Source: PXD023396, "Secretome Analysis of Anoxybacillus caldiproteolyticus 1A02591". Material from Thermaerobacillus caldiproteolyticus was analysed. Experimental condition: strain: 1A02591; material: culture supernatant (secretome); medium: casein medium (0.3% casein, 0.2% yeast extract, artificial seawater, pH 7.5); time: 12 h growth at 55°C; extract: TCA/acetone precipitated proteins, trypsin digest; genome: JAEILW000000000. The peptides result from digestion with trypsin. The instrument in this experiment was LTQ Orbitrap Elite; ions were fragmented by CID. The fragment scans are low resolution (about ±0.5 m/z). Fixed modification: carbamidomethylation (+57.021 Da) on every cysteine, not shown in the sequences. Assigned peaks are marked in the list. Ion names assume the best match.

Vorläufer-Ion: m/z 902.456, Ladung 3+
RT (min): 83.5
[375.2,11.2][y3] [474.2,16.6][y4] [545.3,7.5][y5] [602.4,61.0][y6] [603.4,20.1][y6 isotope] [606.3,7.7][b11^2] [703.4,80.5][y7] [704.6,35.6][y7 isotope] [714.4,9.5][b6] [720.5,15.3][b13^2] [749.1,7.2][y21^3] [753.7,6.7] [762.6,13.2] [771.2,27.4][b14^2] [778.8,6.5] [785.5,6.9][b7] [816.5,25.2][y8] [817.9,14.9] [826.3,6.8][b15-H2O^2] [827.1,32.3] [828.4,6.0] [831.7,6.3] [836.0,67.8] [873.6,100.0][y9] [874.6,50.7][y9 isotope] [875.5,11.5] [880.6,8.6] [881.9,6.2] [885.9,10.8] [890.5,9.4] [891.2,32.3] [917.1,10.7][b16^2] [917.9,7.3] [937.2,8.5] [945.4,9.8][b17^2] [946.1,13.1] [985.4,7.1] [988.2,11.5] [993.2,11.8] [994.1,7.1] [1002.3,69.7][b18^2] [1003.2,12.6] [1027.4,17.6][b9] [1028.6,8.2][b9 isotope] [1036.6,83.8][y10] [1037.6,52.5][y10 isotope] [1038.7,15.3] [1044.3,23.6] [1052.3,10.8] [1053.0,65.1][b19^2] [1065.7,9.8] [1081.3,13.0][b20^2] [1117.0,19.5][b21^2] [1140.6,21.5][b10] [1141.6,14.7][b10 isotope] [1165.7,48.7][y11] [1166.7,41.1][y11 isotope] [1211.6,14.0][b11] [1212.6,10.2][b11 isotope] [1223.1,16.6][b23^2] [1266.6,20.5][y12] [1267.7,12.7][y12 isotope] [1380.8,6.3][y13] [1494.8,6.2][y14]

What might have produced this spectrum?
AKDFDHALEIANNTEYGLTGAVISR [almost certain]

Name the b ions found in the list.
b6, b7, b9, b10, b11, b13, b14, b16, b17, b18, b19, b20, b21 and b23.

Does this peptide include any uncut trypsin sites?
Cleavage did not occur after K2; the total is 1.

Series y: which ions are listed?
y3, y4, y5, y6, y7, y8, y9, y10, y11, y12, y13, y14 and y21.